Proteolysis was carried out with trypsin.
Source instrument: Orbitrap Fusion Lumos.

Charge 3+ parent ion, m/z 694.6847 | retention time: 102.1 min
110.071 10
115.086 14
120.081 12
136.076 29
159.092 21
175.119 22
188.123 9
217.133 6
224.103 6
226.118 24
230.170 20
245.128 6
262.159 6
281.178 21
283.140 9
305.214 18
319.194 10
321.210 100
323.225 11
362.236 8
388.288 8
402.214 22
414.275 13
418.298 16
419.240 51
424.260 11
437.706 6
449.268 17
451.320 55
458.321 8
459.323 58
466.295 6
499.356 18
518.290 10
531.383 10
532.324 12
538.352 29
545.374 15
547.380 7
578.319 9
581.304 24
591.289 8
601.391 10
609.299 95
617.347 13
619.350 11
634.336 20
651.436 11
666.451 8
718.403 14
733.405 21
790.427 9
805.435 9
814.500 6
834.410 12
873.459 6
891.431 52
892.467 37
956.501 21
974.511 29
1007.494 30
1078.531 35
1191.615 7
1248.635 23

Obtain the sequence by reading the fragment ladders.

The precursor ion at m/z 694.6847 carries charge 3+, so its neutral mass is 2081.032 Da.

y ions, from the C-terminus, starting at water plus a proton (19.018):
y1 175.119: +156.101 = R
y3 419.240: +244.121 = possibly F + P, or L/I + M (order not shown)
y4 532.324: +113.084 = L/I
y5 718.403: +186.079 = W
y6 805.435: +87.032 = S
y7 892.467: +87.032 = S
y8 1007.494: +115.027 = D
y9 1078.531: +71.037 = A
y10 1191.615: +113.084 = L/I
y11 1248.635: +57.020 = G
End of the y ladder to MH+: 833.40 = an open gap

Here is the b series, read from the N-terminus and starting from a proton (1.007):
b1 362.236: +361.229 = G with the terminal +304.21
b2 449.268: +87.032 = S
b3 609.299: +160.031 = C(+57.02)
b5 834.410: +225.111 = possibly P + Q (order not shown)
b6 891.431: +57.021 = G

What the steps support is (+304.21)-GSC(+57.02)[225.111 Da]GLADSSWL[244.121 Da]R; they leave the rest open. L stands for leucine or isoleucine, which have the same mass.

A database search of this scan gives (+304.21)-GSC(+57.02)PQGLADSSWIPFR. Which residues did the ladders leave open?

225.111 = PQ (calculated 225.111)
244.121 = PF (calculated 244.121)
Peptide mass: 2081.032 Da (calculated).

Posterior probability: 99%
Fragment annotation:
b3: 609.299
b6: 891.431
y3: 419.240
y7: 892.467
y9: 1078.531
y8: 1007.494
a3: 581.304
internal PQ: 226.118
y11: 1248.635
y1: 175.119
y3-NH3: 402.214
Imm-W: 159.092
intact tag: 305.214
b2: 449.268
y5: 718.403
Imm-F: 120.081
y4: 532.324
b5: 834.410
y6: 805.435
internal PQG: 283.140
b1: 362.236
b3-H2O: 591.289
y10: 1191.615
internal PF-CO: 217.133
internal PF: 245.128